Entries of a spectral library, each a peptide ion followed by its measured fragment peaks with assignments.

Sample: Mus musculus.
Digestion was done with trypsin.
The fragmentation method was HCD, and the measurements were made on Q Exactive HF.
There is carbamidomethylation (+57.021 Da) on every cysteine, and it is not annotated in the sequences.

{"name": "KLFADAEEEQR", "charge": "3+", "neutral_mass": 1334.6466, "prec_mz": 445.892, "mzs": [110.07, 120.08, 127.05, 129.07, 129.10, 130.09, 144.08, 147.11, 149.05, 155.05, 155.12, 158.09, 159.09, 169.13, 172.07, 173.13, 175.12, 181.06, 183.11, 195.11, 200.14, 201.12, 213.09, 216.10, 217.14, 239.15, 240.13, 241.08, 245.13, 257.16, 258.15, 268.13, 271.18, 275.17, 278.15, 285.16, 286.15, 303.15, 303.18, 309.16, 311.17, 323.17, 327.17, 342.02, 344.19, 345.18, 359.03, 360.03, 362.20, 428.23, 428.26, 429.25, 432.22, 457.28, 460.29, 475.29, 543.25, 561.26, 575.32, 606.33, 634.36, 672.30, 690.31, 719.41], "intensities": [8, 21, 50, 6, 74, 25, 7, 40, 10, 40, 13, 10, 13, 12, 100, 8, 52, 7, 18, 7, 10, 8, 6, 19, 35, 11, 94, 8, 28, 27, 40, 19, 8, 18, 7, 21, 8, 7, 26, 13, 8, 42, 9, 14, 6, 7, 11, 32, 73, 10, 7, 10, 20, 16, 9, 76, 8, 35, 14, 80, 7, 9, 7, 25], "ann": ["", "immonium F", "", "", "", "", "", "", "", "", "", "y1-NH3", "", "", "", "", "y1", "", "", "", "", "", "", "", "", "", "", "", "", "", "", "", "", "", "", "", "y2-NH3", "", "y2", "", "", "", "", "", "", "", "", "", "", "", "", "", "y3", "", "b4", "", "y4-H2O", "y4", "b5", "", "", "y5-H2O", "y5", ""]}
Probability: 99%

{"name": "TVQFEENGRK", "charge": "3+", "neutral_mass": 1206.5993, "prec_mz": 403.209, "mzs": [110.07, 116.07, 120.08, 127.09, 128.11, 129.07, 129.10, 130.09, 147.11, 158.09, 166.06, 173.13, 175.12, 176.12, 183.11, 201.12, 212.10, 220.11, 228.13, 230.13, 231.11, 232.14, 237.13, 240.10, 241.08, 246.18, 248.14, 249.12, 251.15, 255.11, 256.11, 258.12, 259.11, 272.14, 273.14, 274.19, 288.20, 290.17, 346.18, 350.22, 357.21, 357.68, 360.24, 368.21, 369.20, 379.21, 385.24, 386.22, 431.20, 457.25, 474.28, 475.23, 478.28, 485.27, 486.26, 495.24, 495.74, 553.35, 603.32, 604.27, 614.32, 652.38, 732.36, 879.44], "intensities": [15, 5, 26, 14, 9, 5, 25, 13, 17, 16, 6, 77, 100, 9, 5, 10, 6, 8, 10, 15, 28, 5, 28, 10, 5, 10, 6, 5, 6, 5, 8, 5, 6, 20, 23, 7, 8, 5, 7, 17, 6, 5, 8, 13, 14, 6, 8, 38, 10, 6, 17, 7, 6, 5, 7, 10, 6, 5, 16, 8, 7, 14, 18, 7], "ann": ["", "", "immonium F", "", "", "", "y1-H2O", "y1-NH3", "y1", "", "", "a2", "", "", "b2-H2O", "b2", "", "", "", "", "", "", "", "", "", "", "", "", "", "", "", "", "", "", "", "", "", "", "", "", "", "y6-H2O++", "y3", "", "", "", "", "", "", "y4-NH3", "y4", "", "", "", "", "y8-H2O++", "y8-NH3++", "", "y5", "", "", "", "y6", "y7"]}
Probability: 99%

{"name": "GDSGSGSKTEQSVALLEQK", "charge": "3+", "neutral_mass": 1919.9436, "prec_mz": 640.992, "mzs": [110.07, 120.08, 127.05, 129.07, 129.10, 130.05, 130.09, 136.08, 145.06, 147.11, 157.13, 159.09, 159.11, 167.09, 171.08, 173.06, 175.12, 185.09, 185.13, 195.08, 199.07, 199.11, 199.18, 212.10, 213.09, 214.08, 216.13, 230.11, 240.10, 240.13, 243.13, 244.17, 255.15, 257.16, 258.11, 258.15, 271.10, 275.17, 275.21, 298.21, 303.31, 309.16, 333.19, 342.13, 369.18, 386.20, 398.18, 404.22, 447.24, 467.24, 495.24, 513.25, 517.30, 544.29, 623.33, 630.38, 701.42, 751.44, 752.44, 800.49, 853.49, 887.52, 889.44, 940.52], "intensities": [21, 19, 36, 22, 100, 8, 27, 11, 22, 38, 10, 8, 9, 12, 10, 23, 12, 11, 13, 8, 9, 8, 14, 20, 16, 9, 10, 8, 12, 17, 14, 13, 8, 29, 9, 44, 9, 31, 13, 8, 8, 10, 10, 9, 11, 37, 8, 13, 12, 14, 11, 28, 35, 45, 15, 22, 53, 8, 10, 12, 8, 16, 14, 13], "ann": ["", "", "", "", "y1-H2O", "", "y1-NH3", "", "a2", "y1", "", "", "", "", "", "b2", "", "", "", "", "", "", "", "", "", "", "", "", "", "", "", "", "", "y2-H2O", "", "y2-NH3", "", "y2", "", "int(ALL)", "", "", "", "", "", "y3-H2O", "", "y3", "", "", "", "", "y4", "", "", "y5", "y6", "", "", "y7", "", "y8", "", ""]}
Probability: 99%